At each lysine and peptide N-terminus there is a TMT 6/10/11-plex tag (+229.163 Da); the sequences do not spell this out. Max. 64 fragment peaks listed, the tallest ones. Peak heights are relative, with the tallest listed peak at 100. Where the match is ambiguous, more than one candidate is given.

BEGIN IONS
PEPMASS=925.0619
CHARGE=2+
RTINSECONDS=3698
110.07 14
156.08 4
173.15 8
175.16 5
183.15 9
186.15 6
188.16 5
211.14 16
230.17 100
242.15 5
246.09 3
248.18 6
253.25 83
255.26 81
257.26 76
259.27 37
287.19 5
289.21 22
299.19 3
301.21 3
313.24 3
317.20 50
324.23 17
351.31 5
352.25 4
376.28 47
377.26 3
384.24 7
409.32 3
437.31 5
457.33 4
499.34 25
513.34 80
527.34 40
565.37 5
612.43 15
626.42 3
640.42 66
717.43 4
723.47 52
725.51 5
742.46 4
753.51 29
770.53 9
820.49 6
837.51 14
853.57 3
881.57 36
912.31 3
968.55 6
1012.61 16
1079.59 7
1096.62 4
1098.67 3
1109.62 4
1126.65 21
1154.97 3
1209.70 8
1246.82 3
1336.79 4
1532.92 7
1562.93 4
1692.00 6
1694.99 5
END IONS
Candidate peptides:
1. SPLLLQMNPIHK [firm]
Calculated monoisotopic mass: 1848.1061 Da; Mass error: +1.7 ppm; Share of listed intensity explained: 65%; Cleavages seen: 10 of 11; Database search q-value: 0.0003; Order taken from the database: P2-L3
Ion assignments: 110.07 H immonium; 183.15 internal PL-CO; 211.14 internal PL; 230.17 cleaved tag; 242.15 internal LQ; 246.09 internal MN; 289.21 a(1); 317.20 b(1); 324.23 internal PLL; 376.28 y(1); 437.31 internal PLLL; 499.34 a(3); 513.34 y(2); 527.34 b(3); 565.37 internal PLLLQ; 612.43 a(4); 626.42 y(3); 640.42 b(4); 723.47 y(4); 725.51 a(5); 753.51 b(5); 820.49 y(5)-NH3; 837.51 y(5); 853.57 a(6); 881.57 b(6); 968.55 y(6); 1012.61 b(7); 1079.59 y(7)-NH3; 1096.62 y(7); 1109.62 b(8)-NH3; 1126.65 b(8); 1209.70 y(8); 1336.79 b(10); 1532.92 y(11)

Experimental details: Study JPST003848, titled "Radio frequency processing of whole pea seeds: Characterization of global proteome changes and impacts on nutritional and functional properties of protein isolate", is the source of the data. The sample analysed here came from Lathyrus oleraceus subsp. oleraceus. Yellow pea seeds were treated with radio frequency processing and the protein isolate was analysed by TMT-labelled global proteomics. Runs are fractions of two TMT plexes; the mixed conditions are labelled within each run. Sample conditions: material: seed protein isolate. The digest was prepared with trypsin. The peptides were measured on Q Exactive.